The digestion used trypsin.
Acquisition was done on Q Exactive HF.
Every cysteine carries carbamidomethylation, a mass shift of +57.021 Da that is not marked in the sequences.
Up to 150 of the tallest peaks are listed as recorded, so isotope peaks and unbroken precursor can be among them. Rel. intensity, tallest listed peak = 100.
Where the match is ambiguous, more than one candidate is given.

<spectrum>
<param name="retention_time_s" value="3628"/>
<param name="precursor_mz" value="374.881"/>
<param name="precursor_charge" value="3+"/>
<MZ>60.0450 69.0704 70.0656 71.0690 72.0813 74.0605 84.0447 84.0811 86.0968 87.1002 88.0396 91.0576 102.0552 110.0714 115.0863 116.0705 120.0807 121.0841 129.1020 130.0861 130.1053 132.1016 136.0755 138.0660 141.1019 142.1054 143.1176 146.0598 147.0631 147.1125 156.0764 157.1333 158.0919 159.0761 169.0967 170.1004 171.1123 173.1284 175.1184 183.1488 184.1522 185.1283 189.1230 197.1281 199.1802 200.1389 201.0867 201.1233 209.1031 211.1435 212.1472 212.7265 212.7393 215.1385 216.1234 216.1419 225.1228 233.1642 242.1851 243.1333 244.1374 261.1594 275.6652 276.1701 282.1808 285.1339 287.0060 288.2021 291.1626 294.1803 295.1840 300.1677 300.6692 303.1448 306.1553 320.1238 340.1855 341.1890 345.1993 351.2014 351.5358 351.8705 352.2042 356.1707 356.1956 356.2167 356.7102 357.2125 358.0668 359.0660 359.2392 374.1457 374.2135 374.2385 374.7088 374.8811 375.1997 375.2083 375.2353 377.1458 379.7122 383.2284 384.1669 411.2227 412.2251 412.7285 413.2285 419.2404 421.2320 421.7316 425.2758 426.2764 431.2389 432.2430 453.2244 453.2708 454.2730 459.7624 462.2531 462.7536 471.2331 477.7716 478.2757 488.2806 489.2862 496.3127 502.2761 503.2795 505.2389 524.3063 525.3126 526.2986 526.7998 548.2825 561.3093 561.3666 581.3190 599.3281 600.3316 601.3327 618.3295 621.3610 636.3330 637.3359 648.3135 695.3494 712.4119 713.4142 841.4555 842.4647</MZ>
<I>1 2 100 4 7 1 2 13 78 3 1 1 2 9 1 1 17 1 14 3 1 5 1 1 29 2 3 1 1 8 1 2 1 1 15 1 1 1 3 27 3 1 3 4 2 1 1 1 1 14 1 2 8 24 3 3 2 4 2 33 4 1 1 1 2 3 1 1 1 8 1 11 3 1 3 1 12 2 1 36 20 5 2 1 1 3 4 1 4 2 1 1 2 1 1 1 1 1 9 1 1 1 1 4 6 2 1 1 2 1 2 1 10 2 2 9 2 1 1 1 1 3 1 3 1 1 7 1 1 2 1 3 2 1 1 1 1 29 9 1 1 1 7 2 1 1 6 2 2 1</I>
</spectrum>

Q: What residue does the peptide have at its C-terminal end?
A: K (lysine).

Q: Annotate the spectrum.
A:
147.1125: y1 +K
74.0605: y1(2+)
294.1803: y2 +F
431.2389: y3 +H
216.1234: y3(2+)
502.2761: y4 +A
599.3281: y5 +P
300.1677: y5(2+)
712.4119: y6 +L
356.7102: y6(2+)
841.4555: y7 +E
421.2320: y7(2+)
477.7716: y8(2+) +L
526.2986: y9(2+) +P
351.2014: y9(3+)
169.0967: b2 +AP
282.1808: b3 +L
411.2227: b4 +E
524.3063: b5 +L
621.3610: b6 +P
129.1020: y1-H2O
130.0861: y1-NH3
276.1701: y2-H2O
413.2285: y3-H2O
412.2251: y7-H2O(2+)
141.1019: a2
383.2284: a4
496.3127: a5
374.8811: precursor(3+)
183.1488: internal-PL-CO
209.1031: internal-AH
211.1435: internal-PL
215.1385: internal-LE-CO
225.1228: internal-LE-H2O
243.1333: internal-LE
285.1339: internal-HF
306.1553: internal-PAH
340.1855: internal-PLE
356.1707: internal-AHF
356.2167: internal-LEL
419.2404: internal-LPAH
453.2244: internal-PAHF
453.2708: internal-PLEL
70.0656: immonium P
84.0447: immonium E-H2O
84.0811: immonium K-NH3
86.0968: immonium L/I
102.0552: immonium E
110.0714: immonium H
120.0807: immonium F
71.0690: immonium P isotope
87.1002: immonium L/I isotope
121.0841: immonium F isotope
130.1053: y1-H2O isotope
142.1054: a2 isotope
170.1004: b2 isotope
184.1522: internal-PL-CO isotope
212.1472: internal-PL isotope
216.1419: internal-LE-CO isotope
244.1374: internal-LE isotope
295.1840: y2 isotope
300.6692: y5(2+) isotope
341.1890: internal-PLE isotope
351.5358: y9(3+) isotope
351.8705: y9(3+) 2nd isotope
352.2042: y9(3+) 3rd isotope
357.2125: y6(2+) isotope
412.7285: y7-H2O(2+) isotope
421.7316: y7(2+) isotope
432.2430: y3 isotope
454.2730: internal-PLEL isotope
478.2757: y8(2+) isotope
503.2795: y4 isotope
525.3126: b5 isotope
526.7998: y9(2+) isotope
600.3316: y5 isotope
601.3327: y5 2nd isotope
713.4142: y6 isotope
842.4647: y7 isotope

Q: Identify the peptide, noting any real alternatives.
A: APLELPAHFK
Posterior probability: 0.99